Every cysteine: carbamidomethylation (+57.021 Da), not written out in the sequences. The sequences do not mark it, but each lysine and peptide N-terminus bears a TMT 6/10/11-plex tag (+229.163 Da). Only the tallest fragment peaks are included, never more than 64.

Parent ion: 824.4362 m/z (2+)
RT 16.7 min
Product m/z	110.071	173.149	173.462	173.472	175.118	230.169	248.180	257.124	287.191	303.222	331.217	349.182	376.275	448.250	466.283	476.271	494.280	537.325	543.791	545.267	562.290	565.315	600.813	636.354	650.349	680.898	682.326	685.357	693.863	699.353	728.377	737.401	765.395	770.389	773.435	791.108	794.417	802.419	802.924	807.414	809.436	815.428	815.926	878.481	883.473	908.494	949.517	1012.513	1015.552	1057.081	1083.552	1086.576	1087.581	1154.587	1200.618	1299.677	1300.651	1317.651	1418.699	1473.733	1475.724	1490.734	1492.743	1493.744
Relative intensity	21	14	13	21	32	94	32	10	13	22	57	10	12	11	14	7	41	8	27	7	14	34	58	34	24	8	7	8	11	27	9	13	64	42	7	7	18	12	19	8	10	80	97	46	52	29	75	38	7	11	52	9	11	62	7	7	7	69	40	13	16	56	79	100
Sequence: TYAAEIAHNVSSR [almost certain]
Elemental formula: C68[13C]4H115N20[15N]O23
Monoisotopic mass: 1646.8579 Da
Bonds covered: 12 of 12
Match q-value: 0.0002
Protein's organism: Chaetomium thermophilum
Neutral mass: 1646.858 Da
Residues the ladder does not order: none
Ions assigned: immonium H 110.071, y1 175.118, whole tag 230.169, a1 303.222, b1 331.217, y3 349.182, y4 448.250, a2 466.283, b2-H2O 476.271, b2 494.280, a3 537.325, b8 2+ 543.791, y5-NH3 545.267, y5 562.290, b3 565.315, b9 2+ 600.813, b4 636.354, b10 2+ 650.349, y6-NH3 682.326, b11 2+ 693.863, y6 699.353, b12-H2O 2+ 728.377, a5 737.401, b5 765.395, y7 770.389, p-H2O 2+ 815.428, p-NH3 2+ 815.926, b6 878.481, y8 883.473, b7 949.517, y9 1012.513, y10 1083.552, b8 1086.576, b8 isotope 1087.581, y11 1154.587, b9 1200.618, b10 1299.677, y12 1317.651

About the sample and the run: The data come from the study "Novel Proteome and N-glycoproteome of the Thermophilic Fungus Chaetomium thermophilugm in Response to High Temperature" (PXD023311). The sample is from Thermochaetoides thermophila. Recorded for this sample: strain: CGMCC 3.17990; material: mycelium; medium: CCM medium; time: 3 days growth; temperature: 30, 50 and 55 °C mixed in one TMT set; fraction: 9. The protease used was trypsin. Spectra from Q Exactive Plus, fragmentation method HCD.